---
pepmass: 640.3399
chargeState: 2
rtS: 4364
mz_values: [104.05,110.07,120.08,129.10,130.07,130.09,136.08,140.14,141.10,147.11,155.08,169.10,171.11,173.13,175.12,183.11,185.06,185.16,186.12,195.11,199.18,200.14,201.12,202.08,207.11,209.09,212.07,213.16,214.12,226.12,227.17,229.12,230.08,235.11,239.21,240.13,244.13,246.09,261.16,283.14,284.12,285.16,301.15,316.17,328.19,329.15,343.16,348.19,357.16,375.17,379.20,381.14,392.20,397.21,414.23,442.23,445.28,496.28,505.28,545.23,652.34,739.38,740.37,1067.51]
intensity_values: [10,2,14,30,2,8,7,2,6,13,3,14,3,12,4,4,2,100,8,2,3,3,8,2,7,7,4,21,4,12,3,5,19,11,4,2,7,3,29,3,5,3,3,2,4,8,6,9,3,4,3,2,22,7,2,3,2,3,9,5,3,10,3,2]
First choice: VLDNVSFIMNK, very strong, 99%
Mods: none; Mass error: +0.8 ppm; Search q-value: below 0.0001; From protein: ABC transporter family protein (BG04_4584, A0A0B6AFS4); Precursor neutral mass: 1278.665 Da; Residues whose order the peaks leave open: V1-L2
Fragment matches:
imm. M 104.05
imm. F 120.08
y1-H2O 129.10
y1-NH3 130.09
y1 147.11
a2 185.16
internal-NV-CO 186.12
internal-LD-CO 201.12
internal-DN-CO 202.08
internal-SF-CO 207.11
b2 213.16
internal-NV 214.12
internal-LD 229.12
internal-DN 230.08
internal-SF 235.11
y2-NH3 244.13
internal-MN 246.09
y2 261.16
internal-NVS-H2O 283.14
internal-NVS 301.15
b3 328.19
internal-DNV 329.15
internal-LDN 343.16
internal-SFI 348.19
y3-NH3 375.17
y3 392.20
a4 414.23
b4 442.23
y4 505.28
y5 652.34
y6 739.38
y9 1067.51

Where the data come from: organism=Priestia megaterium NBRC 15308 = ATCC 14581. The sample: strain: NBRC 15308 (ATCC 14581). Protein digestion was performed with trypsin. What were the spectra measured on? Q Exactive.